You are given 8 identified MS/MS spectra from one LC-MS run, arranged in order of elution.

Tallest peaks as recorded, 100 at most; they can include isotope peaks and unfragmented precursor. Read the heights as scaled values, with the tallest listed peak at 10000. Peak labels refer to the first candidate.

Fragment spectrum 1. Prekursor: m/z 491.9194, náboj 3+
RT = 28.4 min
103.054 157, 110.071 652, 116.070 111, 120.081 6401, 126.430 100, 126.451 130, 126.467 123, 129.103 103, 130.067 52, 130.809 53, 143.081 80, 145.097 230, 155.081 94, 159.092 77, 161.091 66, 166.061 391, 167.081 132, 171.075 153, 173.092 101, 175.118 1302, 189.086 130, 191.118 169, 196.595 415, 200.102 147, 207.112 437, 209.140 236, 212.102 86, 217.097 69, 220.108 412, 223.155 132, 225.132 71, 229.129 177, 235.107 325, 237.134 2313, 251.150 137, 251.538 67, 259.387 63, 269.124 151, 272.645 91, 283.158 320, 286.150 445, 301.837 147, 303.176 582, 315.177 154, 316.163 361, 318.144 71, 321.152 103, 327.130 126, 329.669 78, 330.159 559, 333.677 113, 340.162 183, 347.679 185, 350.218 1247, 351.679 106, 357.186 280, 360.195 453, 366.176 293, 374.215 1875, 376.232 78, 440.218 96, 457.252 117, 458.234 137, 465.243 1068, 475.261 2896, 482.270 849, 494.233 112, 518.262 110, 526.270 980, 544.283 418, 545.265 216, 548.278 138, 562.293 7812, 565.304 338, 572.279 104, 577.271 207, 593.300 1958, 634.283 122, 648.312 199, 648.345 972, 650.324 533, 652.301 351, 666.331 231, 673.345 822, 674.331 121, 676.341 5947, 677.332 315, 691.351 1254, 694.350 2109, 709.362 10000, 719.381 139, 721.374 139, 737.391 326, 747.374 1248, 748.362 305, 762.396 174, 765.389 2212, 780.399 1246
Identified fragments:
m/z 175.118: y1
m/z 303.176: y2
m/z 374.215: y3
m/z 475.261: y4
m/z 562.293: y5
m/z 709.362: y6
m/z 780.399: y7
m/z 237.134: b2
m/z 350.218: b3
m/z 465.243: b4
m/z 593.300: b5
m/z 694.350: b6
m/z 347.679: b6++
m/z 765.389: b7
m/z 650.324: b12++
m/z 286.150: y2-NH3
m/z 357.186: y3-NH3
m/z 457.252: y4-H2O
m/z 458.234: y4-NH3
m/z 229.129: y4-H2O++
m/z 544.283: y5-H2O
m/z 545.265: y5-NH3
m/z 272.645: y5-H2O++
m/z 691.351: y6-H2O
m/z 676.341: b6-H2O
m/z 747.374: b7-H2O
m/z 748.362: b7-NH3
m/z 209.140: a2
m/z 737.391: a7
m/z 145.097: int(TA-CO)
m/z 155.081: int(TA-H2O)
m/z 161.091: int(ST-CO)
m/z 171.075: int(ST-H2O)
m/z 173.092: int(TA)
m/z 189.086: int(ST)
m/z 200.102: int(AQ)
m/z 207.112: int(FS-CO)
m/z 217.097: int(FS-H2O)
m/z 223.155: int(HI-CO)
m/z 235.107: int(FS)
m/z 251.150: int(HI)
m/z 366.176: int(HID)
m/z 494.233: int(HIDQ)
m/z 110.071: imm H
m/z 120.081: imm F
Best match: VHIDQTAFSTAQR
P(correct): 99%
Formula: C63H100N20O21
Bond coverage: 11 of 12
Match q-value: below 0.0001
Protein's organism: Sordaria macrospora

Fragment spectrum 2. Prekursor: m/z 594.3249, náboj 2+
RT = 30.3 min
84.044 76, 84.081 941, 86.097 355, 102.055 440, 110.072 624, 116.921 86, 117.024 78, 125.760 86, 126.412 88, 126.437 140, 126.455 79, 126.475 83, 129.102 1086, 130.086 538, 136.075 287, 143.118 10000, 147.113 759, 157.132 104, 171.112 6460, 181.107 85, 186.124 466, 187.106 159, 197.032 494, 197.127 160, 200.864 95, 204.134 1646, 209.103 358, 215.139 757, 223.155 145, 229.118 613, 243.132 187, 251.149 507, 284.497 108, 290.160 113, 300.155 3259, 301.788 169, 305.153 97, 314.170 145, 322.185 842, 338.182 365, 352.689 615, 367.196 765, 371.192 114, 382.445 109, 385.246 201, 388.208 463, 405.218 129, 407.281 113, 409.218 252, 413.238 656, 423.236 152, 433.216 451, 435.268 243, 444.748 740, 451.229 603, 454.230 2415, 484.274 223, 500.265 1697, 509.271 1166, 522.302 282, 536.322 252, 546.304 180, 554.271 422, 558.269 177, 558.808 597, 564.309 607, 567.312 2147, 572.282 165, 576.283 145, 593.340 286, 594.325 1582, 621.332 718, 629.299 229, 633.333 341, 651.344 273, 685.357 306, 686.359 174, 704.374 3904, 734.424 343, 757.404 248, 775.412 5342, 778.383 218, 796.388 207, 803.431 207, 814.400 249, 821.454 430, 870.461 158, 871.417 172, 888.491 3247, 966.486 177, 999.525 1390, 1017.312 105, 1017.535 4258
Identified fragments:
m/z 147.113: y1
m/z 204.134: y2
m/z 367.196: y3
m/z 454.230: y4
m/z 567.312: y5
m/z 704.374: y6
m/z 352.689: y6++
m/z 775.412: y7
m/z 388.208: y7++
m/z 888.491: y8
m/z 444.748: y8++
m/z 1017.535: y9
m/z 509.271: y9++
m/z 558.808: y10++
m/z 171.112: b2
m/z 300.155: b3
m/z 413.238: b4
m/z 484.274: b5
m/z 621.332: b6
m/z 734.424: b7
m/z 821.454: b8
m/z 129.102: y1-H2O
m/z 130.086: y1-NH3
m/z 186.124: y2-H2O
m/z 187.106: y2-NH3
m/z 757.404: y7-H2O
m/z 999.525: y9-H2O
m/z 500.265: y9-H2O++
m/z 803.431: b8-H2O
m/z 143.118: a2
m/z 385.246: a4
m/z 593.340: a6
m/z 594.325: precursor++
m/z 181.107: int(AH-CO)
m/z 209.103: int(AH)
m/z 215.139: int(EL-CO)
m/z 223.155: int(HL-CO)
m/z 229.118: int(VE)
m/z 243.132: int(EL)
m/z 251.149: int(HL)
m/z 314.170: int(ELA)
m/z 322.185: int(LAH)
m/z 338.182: int(HLS)
m/z 409.218: int(AHLS)
m/z 435.268: int(LAHL)
m/z 451.229: int(ELAH)
m/z 84.044: imm E-H2O
m/z 84.081: imm K-NH3
m/z 86.097: imm L/I
m/z 102.055: imm E
m/z 110.072: imm H
m/z 136.075: imm Y
Best match: AVELAHLSYGK
P(correct): 99%
Formula: C54H86N14O16
Bond coverage: 10 of 10
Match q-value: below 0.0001
Protein's organism: Sordaria macrospora

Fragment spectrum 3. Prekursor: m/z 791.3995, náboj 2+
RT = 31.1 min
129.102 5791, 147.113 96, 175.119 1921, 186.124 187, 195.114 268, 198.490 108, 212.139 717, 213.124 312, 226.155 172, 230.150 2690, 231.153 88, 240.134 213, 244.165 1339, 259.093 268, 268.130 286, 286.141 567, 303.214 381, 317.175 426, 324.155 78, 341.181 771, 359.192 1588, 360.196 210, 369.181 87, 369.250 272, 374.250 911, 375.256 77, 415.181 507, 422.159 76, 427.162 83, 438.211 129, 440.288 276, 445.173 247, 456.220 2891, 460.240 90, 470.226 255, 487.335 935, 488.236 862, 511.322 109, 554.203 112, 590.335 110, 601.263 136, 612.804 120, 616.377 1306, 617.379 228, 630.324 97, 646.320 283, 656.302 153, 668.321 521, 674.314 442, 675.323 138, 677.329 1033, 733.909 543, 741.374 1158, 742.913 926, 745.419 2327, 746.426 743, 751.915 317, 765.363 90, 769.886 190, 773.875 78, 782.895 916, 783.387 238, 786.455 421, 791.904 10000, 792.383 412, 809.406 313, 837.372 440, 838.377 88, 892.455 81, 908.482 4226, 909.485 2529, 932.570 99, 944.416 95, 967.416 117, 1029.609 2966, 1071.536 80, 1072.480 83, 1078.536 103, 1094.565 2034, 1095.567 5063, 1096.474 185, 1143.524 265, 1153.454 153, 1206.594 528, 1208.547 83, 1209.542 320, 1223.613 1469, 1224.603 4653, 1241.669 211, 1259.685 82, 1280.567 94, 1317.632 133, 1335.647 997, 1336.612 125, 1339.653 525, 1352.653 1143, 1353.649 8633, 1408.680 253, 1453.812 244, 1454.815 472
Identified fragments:
m/z 175.119: y1
m/z 303.214: y2
m/z 374.250: y3
m/z 487.335: y4
m/z 616.377: y5
m/z 745.419: y6
m/z 908.482: y7
m/z 1094.565: y8
m/z 1223.613: y9
m/z 1352.653: y10
m/z 230.150: b2
m/z 359.192: b3
m/z 488.236: b4
m/z 674.314: b5
m/z 837.372: b6
m/z 1208.547: b9
m/z 212.139: b2-H2O
m/z 213.124: b2-NH3
m/z 341.181: b3-H2O
m/z 470.226: b4-H2O
m/z 656.302: b5-H2O
m/z 460.240: a4
m/z 646.320: a5
m/z 422.159: int(YEE)
m/z 427.162: int(EEW-H2O)
m/z 445.173: int(EEW)
m/z 231.153: b2 13C
m/z 360.196: b3 13C
m/z 375.256: y3 13C
m/z 617.379: y5 13C
m/z 746.426: y6 13C
m/z 838.377: b6 13C
m/z 909.485: y7 13C
Best match: TKEEWYEEIAKR
P(correct): 99%
Formula: C71H108N18O23
Bond coverage: 10 of 11
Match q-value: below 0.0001
Protein's organism: Sordaria macrospora

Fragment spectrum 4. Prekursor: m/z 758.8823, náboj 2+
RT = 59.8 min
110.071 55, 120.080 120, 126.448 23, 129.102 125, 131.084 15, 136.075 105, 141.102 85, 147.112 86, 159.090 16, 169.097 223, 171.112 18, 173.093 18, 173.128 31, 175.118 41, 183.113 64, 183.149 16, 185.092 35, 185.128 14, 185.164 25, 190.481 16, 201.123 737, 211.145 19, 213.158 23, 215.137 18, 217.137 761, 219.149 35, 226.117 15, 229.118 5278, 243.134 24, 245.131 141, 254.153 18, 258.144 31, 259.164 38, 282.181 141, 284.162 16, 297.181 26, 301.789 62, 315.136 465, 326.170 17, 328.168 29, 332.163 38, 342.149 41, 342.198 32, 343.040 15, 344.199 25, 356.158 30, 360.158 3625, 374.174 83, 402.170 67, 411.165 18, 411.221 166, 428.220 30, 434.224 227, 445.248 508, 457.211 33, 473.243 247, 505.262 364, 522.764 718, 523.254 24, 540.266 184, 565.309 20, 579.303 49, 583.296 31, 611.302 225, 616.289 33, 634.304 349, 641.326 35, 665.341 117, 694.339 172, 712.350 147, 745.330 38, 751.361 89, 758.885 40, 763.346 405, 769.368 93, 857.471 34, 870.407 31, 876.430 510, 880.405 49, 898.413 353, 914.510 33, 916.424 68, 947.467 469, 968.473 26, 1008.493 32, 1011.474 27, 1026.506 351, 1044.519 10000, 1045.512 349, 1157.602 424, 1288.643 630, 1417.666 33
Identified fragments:
m/z 147.112: y1
m/z 434.224: y4
m/z 505.262: y5
m/z 634.304: y6
m/z 763.346: y7
m/z 876.430: y8
m/z 947.467: y9
m/z 1044.519: y10
m/z 522.764: y10++
m/z 1157.602: y11
m/z 579.303: y11++
m/z 1288.643: y12
m/z 229.118: b2
m/z 360.158: b3
m/z 473.243: b4
m/z 641.326: b6
m/z 129.102: y1-H2O
m/z 258.144: y2-H2O
m/z 616.289: y6-H2O
m/z 745.330: y7-H2O
m/z 1026.506: y10-H2O
m/z 342.149: b3-H2O
m/z 201.123: a2
m/z 332.163: a3
m/z 445.248: a4
m/z 758.885: precursor++
m/z 141.102: int(PA-CO)
m/z 169.097: int(PA)
m/z 173.093: int(AT)
m/z 183.149: int(IP-CO)
m/z 185.128: int(AL)
m/z 211.145: int(IP)
m/z 215.137: int(LE-CO)
m/z 217.137: int(MI-CO)
m/z 243.134: int(LE)
m/z 245.131: int(MI)
m/z 282.181: int(IPA)
m/z 374.174: int(EMI)
m/z 411.221: int(PALE)
m/z 540.266: int(PALEE)
m/z 611.302: int(PALEEA)
Best match: VEMIPALEEATGEK
P(correct): 99%
Formula: C65H109N15O24S
Bond coverage: 10 of 13
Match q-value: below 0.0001
Protein's organism: Sordaria macrospora

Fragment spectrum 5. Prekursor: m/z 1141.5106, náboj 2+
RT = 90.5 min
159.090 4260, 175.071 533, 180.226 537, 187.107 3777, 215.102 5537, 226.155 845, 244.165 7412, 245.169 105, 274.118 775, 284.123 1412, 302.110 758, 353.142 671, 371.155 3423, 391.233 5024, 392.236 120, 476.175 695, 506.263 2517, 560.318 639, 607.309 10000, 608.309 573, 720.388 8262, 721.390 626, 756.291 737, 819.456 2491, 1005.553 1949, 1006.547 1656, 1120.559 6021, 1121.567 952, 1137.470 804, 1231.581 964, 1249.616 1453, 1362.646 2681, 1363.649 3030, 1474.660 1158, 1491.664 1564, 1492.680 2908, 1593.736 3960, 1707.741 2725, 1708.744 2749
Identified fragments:
m/z 244.165: y2
m/z 391.233: y3
m/z 506.263: y4
m/z 607.309: y5
m/z 720.388: y6
m/z 819.456: y7
m/z 1005.553: y8
m/z 1120.559: y9
m/z 1362.646: y11
m/z 215.102: b2
m/z 226.155: y2-H2O
m/z 1231.581: y10-NH3
m/z 1474.660: y12-NH3
m/z 284.123: b3-H2O
m/z 371.155: b4-H2O
m/z 187.107: a2
m/z 175.071: int(SS)
m/z 274.118: int(SW)
m/z 476.175: int(SSWD)
m/z 159.090: imm W
m/z 245.169: y2 13C
m/z 392.236: y3 13C
m/z 608.309: y5 13C
m/z 721.390: y6 13C
m/z 1121.567: y9 13C
m/z 1363.649: y11 13C
Best match: DVSSWDTENQDWVITDFPK
P(correct): 90%
Formula: C102H144N24O36
Bond coverage: 10 of 18
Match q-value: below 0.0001
Protein's organism: Sordaria macrospora

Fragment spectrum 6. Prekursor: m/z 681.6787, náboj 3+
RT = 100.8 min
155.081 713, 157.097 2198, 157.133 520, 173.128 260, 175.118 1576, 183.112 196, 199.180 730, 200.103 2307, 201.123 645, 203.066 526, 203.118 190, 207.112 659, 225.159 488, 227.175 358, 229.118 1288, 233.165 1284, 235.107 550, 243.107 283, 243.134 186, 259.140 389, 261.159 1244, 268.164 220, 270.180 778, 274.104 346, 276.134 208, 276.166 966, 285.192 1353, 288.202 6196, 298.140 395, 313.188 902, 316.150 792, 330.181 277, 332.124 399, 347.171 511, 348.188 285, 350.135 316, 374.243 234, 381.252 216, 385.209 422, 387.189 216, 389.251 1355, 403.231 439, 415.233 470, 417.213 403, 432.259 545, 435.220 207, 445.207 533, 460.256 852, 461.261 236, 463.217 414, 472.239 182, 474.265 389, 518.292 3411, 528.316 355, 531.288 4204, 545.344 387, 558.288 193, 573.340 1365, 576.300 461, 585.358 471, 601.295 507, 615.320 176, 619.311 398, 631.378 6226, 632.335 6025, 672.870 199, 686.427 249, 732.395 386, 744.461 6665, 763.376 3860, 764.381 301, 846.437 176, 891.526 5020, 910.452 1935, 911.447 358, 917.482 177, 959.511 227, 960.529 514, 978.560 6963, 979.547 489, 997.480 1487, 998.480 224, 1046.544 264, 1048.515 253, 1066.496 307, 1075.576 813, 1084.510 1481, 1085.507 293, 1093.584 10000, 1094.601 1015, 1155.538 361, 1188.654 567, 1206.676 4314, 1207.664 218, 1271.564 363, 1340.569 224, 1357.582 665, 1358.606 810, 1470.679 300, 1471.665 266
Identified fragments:
m/z 175.118: y1
m/z 288.202: y2
m/z 403.231: y3
m/z 474.265: y4
m/z 531.288: y5
m/z 632.335: y6
m/z 763.376: y7
m/z 910.452: y8
m/z 997.480: y9
m/z 1084.510: y10
m/z 1155.538: y11
m/z 1357.582: y13
m/z 1470.679: y14
m/z 200.103: b3
m/z 313.188: b4
m/z 460.256: b5
m/z 573.340: b6
m/z 686.427: b7
m/z 959.511: b10
m/z 1046.544: b11
m/z 615.320: y6-NH3
m/z 1066.496: y10-H2O
m/z 1340.569: y13-NH3
m/z 285.192: a4
m/z 432.259: a5
m/z 545.344: a6
m/z 274.104: int(SDA)
m/z 298.140: int(LSD-H2O)
m/z 316.150: int(LSD)
m/z 374.243: int(IFL)
m/z 387.189: int(LSDA)
m/z 461.261: b5 13C
m/z 764.381: y7 13C
m/z 911.447: y8 13C
m/z 998.480: y9 13C
m/z 1085.507: y10 13C
Best match: GAAIFLLSDASSFMTGADLR
P(correct): 99%
Formula: C90H143N23O29S
Bond coverage: 16 of 19
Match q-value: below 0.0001
Protein's organism: Sordaria macrospora
Likely co-fragmented peptide: GVLDSFLIEITR, 2+, precursor 681.89. Ions: b2 157.097, b3 270.180, y2 276.166, b4 385.209, y3 389.251, b5 472.239, y4 518.292, b6 619.311, y5 631.378, b7 732.395, y6 744.461, y7 891.526, y8 978.560, y9 1093.584, b11 1188.654, y10 1206.676

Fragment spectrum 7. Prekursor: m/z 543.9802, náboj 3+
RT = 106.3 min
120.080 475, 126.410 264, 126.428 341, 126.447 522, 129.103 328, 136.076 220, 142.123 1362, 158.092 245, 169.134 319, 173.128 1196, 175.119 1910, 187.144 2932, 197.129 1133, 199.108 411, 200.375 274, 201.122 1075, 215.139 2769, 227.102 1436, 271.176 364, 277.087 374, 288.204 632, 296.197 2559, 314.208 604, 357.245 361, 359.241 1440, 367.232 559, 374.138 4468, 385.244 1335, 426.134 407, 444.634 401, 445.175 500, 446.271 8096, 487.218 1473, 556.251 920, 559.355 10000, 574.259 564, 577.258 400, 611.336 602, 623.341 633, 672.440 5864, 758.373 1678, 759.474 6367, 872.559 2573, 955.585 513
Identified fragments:
m/z 175.119: y1
m/z 288.204: y2
m/z 359.241: y3
m/z 446.271: y4
m/z 559.355: y5
m/z 672.440: y6
m/z 759.474: y7
m/z 872.559: y8
m/z 623.341: y11++
m/z 215.139: b2
m/z 314.208: b3
m/z 385.244: b4
m/z 611.336: b6
m/z 758.373: b7
m/z 158.092: y1-NH3
m/z 271.176: y2-NH3
m/z 197.129: b2-H2O
m/z 296.197: b3-H2O
m/z 367.232: b4-H2O
m/z 187.144: a2
m/z 173.128: int(TV-CO)
m/z 199.108: int(PE-CO)
m/z 201.122: int(TV)
m/z 227.102: int(PE)
m/z 277.087: int(EM[+15.9949])
m/z 374.138: int(PEM[+15.9949])
m/z 445.175: int(APEM[+15.9949])
Best match: LTVAPEM[+15.9949]LSLLSALR
P(correct): 99%
Formula: C72H128N18O22S
Bond coverage: 12 of 14
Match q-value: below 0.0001
Protein's organism: Sordaria macrospora

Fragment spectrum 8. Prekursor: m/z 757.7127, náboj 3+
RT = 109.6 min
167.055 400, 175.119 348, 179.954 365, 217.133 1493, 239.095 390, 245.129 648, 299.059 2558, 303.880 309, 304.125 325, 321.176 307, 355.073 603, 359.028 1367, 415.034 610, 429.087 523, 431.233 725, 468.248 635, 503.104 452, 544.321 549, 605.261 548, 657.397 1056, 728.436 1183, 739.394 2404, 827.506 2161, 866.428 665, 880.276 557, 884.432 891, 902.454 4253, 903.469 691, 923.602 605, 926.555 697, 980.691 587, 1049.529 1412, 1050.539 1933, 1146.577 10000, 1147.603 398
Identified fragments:
m/z 321.176: y3
m/z 468.248: y4
m/z 739.394: y7
m/z 902.454: y8
m/z 1049.529: y9
m/z 1146.577: y10
m/z 217.133: int(PF-CO)
m/z 245.129: int(PF)
Best match: FATFSSEIELPFYSALFSSK
P(correct): 90%
Formula: C109H155N21O32
Bond coverage: 6 of 19
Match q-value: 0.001

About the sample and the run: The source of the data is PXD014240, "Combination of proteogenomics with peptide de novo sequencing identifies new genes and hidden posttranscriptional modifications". The sample is from Sordaria macrospora. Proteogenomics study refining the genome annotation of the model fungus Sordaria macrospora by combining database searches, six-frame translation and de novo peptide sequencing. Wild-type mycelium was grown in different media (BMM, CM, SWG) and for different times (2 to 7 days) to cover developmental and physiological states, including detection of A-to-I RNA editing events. Sample conditions: strain: R19027 (wild type); genotype: wild type; genome: PRJNA391581; material: mycelium; time: 7 days; medium: BMM liquid medium; method: trypsin digestion, pH 8. Protein digestion was performed with trypsin.